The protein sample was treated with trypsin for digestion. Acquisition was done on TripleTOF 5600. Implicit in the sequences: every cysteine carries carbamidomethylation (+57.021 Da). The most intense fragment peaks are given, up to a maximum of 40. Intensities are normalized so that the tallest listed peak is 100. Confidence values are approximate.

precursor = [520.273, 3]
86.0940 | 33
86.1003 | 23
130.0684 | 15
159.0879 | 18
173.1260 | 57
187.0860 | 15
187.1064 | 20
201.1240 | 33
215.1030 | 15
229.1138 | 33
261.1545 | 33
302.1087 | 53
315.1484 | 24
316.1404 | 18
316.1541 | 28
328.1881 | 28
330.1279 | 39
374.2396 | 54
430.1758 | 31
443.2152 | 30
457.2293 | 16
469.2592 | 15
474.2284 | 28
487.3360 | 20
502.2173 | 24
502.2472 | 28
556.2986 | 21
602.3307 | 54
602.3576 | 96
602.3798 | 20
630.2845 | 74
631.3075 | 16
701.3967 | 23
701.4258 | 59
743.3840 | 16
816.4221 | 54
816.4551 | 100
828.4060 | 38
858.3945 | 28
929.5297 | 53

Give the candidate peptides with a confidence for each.
SLDWQIDVDLLNK (confident)

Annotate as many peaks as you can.
86.0940 → imm(L/I)
173.1260 → a2
187.1064 → DV-CO internal
201.1240 → b2
215.1030 → DV internal
261.1545 → y2
315.1484 → WQ internal
316.1541 → b3
328.1881 → IDV internal
330.1279 → DVD internal
374.2396 → y3
430.1758 → DWQ internal
443.2152 → IDVD internal
602.3576 → y5
630.2845 → b5
701.4258 → y6
743.3840 → b6
816.4551 → y7
858.3945 → b7
929.5297 → y8

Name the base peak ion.
At m/z 816.4551 the ion is y7, which denotes the last 7 residues (DVDLLNK), charge 1+.